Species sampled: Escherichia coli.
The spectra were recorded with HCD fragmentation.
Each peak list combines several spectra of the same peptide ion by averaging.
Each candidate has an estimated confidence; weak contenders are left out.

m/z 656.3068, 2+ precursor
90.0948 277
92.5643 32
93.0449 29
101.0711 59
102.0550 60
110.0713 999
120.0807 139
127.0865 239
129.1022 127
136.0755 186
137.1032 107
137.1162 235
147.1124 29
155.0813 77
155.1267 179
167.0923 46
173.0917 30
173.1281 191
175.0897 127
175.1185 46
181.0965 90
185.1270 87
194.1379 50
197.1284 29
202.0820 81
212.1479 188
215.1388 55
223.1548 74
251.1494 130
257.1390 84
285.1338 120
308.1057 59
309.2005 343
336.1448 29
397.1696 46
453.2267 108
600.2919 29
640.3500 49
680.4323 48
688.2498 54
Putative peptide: AMLHFC[Carbamidomethyl]ENPGK[Label:13C(6)15N(2)] (high, 99%)
Modifications: carbamidomethylation on C6 and a heavy SILAC label on K11
Elemental formula: C50[13C]6H86N14[15N]2O16S2
Explained intensity: 65%
Bonds covered: 5 of 10
Source protein: Aerobic respiration control protein ArcA (arcA, P0A9Q1)
Protein positions: 168-178
Taxon: Escherichia coli
Order not shown by the fragments: A1-H4, C6-N8
Assigned peaks: 102.06 (imm. E); 110.07 (imm. H); 120.08 (imm. F); 127.09 (PG-CO internal); 137.12 (y1-H2O); 155.08 (PG internal); 155.13 (y1); 175.09 (a2); 194.14 (y2-H2O); 212.15 (y2); 223.15 (LH-CO internal); 251.15 (LH internal); 257.14 (HF-CO internal); 285.13 (HF internal); 308.11 (FC[Carbamidomethyl] internal); 309.20 (y3); 453.23 (b4); 600.29 (b5)